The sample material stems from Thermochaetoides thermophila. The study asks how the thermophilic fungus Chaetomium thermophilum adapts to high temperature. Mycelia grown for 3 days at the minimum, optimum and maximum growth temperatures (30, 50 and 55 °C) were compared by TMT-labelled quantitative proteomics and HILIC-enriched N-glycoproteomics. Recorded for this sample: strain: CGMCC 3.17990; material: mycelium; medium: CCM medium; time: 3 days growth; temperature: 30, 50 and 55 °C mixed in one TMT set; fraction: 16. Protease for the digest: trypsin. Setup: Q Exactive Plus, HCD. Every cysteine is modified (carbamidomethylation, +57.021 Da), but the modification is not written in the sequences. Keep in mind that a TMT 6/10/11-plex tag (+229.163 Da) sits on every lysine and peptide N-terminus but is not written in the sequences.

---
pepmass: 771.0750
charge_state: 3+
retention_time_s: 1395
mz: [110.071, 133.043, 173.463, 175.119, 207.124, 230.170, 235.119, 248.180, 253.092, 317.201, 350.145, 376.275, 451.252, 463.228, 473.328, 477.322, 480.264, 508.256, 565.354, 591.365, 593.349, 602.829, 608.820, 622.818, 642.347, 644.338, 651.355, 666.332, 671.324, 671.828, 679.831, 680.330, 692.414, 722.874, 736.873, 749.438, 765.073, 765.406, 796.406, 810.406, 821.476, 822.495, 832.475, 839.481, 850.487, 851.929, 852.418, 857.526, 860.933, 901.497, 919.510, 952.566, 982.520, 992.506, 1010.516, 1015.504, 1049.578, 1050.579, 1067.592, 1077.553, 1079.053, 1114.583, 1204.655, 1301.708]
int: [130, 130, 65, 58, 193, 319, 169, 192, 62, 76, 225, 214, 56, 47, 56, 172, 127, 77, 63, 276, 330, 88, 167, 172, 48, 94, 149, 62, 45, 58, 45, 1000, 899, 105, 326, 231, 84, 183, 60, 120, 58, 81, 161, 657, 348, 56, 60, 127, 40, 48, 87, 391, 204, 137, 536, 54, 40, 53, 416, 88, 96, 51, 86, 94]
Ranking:
* SYIVGTCPHDLFTNTK (prob. 99%)
PTMs: only the fixed ones
Elemental formula: C98[13C]8H165N23[15N]2O30S
Error: -2.3 ppm
Backbone bonds with an ion: 15 of 15
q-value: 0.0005
Protein match: Uncharacterized protein (CTHT_0064370, G0SEN4)
Position in protein: 34-49
Neutral mass: 2310.203 Da
Order not fixed by the main ion series: none
Labelled peaks:
H immonium: 110.071
C(cam) immonium: 133.043
int. PH-CO: 207.124
intact tag: 230.170
int. PH: 235.119
int. HD: 253.092
b(1): 317.201
int. PHD: 350.145
y(1): 376.275
int. PHDL: 463.228
y(2): 477.322
b(2): 480.264
a(3): 565.354
y(3): 591.365
b(3): 593.349
y(8)^2+: 602.829
b(9)^2+: 622.818
y(9)-H2O^2+: 642.347
y(9)^2+: 651.355
b(10)-H2O^2+: 671.324
b(10)-H2O^2+ iso1: 671.828
b(10)^2+: 680.330
b(4): 692.414
b(11)^2+: 736.873
b(5): 749.438
parent-H2O^3+: 765.073
parent-NH3^3+: 765.406
b(12)^2+: 810.406
y(5)-H2O: 821.476
a(6): 822.495
b(6)-H2O: 832.475
y(5): 839.481
b(6): 850.487
b(13)-H2O^2+: 851.929
b(13)^2+: 860.933
y(6): 952.566
a(7): 982.520
b(7)-H2O: 992.506
b(7): 1010.516
y(7)-H2O: 1049.578
y(7): 1067.592
y(8): 1204.655
y(9): 1301.708